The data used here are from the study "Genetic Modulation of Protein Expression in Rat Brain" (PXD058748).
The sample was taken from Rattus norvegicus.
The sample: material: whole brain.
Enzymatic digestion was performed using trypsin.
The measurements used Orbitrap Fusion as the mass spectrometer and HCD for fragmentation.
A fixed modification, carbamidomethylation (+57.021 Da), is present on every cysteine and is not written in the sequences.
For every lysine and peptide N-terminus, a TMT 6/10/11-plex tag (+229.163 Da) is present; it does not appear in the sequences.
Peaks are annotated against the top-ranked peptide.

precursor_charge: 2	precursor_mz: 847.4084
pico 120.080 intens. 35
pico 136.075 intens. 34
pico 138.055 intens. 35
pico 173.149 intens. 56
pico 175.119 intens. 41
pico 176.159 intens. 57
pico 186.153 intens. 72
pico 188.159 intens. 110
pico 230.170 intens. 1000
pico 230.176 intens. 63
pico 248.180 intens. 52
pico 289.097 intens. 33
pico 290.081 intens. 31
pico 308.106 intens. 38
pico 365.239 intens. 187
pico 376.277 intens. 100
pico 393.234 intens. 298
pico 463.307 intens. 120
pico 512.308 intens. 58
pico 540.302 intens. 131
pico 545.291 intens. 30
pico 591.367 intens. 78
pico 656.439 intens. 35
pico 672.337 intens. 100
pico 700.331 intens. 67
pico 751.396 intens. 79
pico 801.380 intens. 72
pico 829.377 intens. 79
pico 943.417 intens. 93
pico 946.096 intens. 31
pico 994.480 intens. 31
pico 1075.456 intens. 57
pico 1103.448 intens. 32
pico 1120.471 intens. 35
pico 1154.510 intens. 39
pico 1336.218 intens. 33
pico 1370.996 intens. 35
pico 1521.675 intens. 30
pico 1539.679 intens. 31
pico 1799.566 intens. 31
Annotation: y1 +K at 376.277 | y2 +S at 463.307 | y3 +Q at 591.367 | y4 +C at 751.396 | y6 +EN at 994.480 | y7 +C at 1154.510 | b1 +Y at 393.234 | b2 +F at 540.302 | b3 +C at 700.331 | b4 +E at 829.377 | b5 +N at 943.417 | b6 +C at 1103.448 | a1 at 365.239 | a2 at 512.308 | a3 at 672.337 | a4 at 801.380 | a6 at 1075.456 | int(CQ) at 289.097 | int(CE) at 290.081 | int(FC) at 308.106 | Imm-F at 120.080 | Imm-Y at 136.075 | tag ion at 230.170
Sequences that fit:
  YFCENCQSK 99%
PTMs: only the fixed ones; Chemical formula: C67[13C]8H114N16[15N]2O22S2; Monoisotopic mass: 1692.8006 Da; Intensity explained: 78%; Bond coverage: 8 of 8; Protein: Ubiquitin carboxyl-terminal hydrolase 48 (Usp48, Q76LT8); Organism: Rattus norvegicus; Neutral mass: 1692.802 Da